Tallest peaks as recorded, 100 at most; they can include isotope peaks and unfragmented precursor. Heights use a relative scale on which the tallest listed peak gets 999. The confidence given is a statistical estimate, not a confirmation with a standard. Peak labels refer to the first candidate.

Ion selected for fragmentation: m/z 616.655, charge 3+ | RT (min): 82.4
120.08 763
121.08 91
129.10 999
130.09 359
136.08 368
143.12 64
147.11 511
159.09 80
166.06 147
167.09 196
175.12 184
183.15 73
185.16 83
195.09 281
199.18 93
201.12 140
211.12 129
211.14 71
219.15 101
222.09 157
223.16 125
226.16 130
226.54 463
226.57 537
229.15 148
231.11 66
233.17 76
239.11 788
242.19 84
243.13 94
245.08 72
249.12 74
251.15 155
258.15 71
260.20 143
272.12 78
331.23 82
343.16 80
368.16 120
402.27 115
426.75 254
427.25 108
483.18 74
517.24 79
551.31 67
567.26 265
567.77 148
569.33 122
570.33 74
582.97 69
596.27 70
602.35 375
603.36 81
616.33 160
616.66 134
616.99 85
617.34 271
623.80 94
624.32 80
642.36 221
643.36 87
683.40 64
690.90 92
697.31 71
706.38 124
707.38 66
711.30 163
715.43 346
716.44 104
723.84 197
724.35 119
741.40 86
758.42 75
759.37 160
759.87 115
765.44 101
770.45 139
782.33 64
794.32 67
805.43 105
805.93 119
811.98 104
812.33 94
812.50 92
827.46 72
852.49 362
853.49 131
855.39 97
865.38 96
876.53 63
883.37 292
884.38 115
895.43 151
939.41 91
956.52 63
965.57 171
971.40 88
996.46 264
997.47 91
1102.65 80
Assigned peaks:
mz,ion
129.10,y1-H2O
130.09,y1-NH3
147.11,y1
211.12,a2
239.11,b2
242.19,y2-H2O
260.20,y2
272.12,internal AEA
331.23,y3
343.16,internal AEAA
368.16,b3
402.27,y4
426.75,y8++
427.25,y8++ M+1
483.18,b4
567.26,b10++
567.77,b10++ M+1
569.33,y11++
582.97,y16+++
596.27,b5
602.35,y6
623.80,b11++
683.40,y13++
711.30,b6
715.43,y7
716.44,y7 M+1
723.84,b13++
759.37,b14++
794.32,b7-H2O
805.43,y15++
805.93,y15++ M+1
812.33,b7
852.49,y8
853.49,y8 M+1
855.39,a8
865.38,b8-H2O
883.37,b8
965.57,y9
996.46,b9
997.47,b9 M+1
Potential peptides:
* THEDLDTAIHIAEAALK, probability 0.99
Formula: C80H130N22O28 | Share of listed intensity explained: 49% | Taxon: Fervidobacterium pennivorans | Cleavage: one end was not made by the enzyme

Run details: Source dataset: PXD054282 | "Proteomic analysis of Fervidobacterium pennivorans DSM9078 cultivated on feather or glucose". Material from Fervidobacterium pennivorans DSM 9078 was analysed. Sample conditions: strain: DSM 9078; genome: CP003260. The digest was prepared with trypsin. Data were collected on Orbitrap Exploris 480.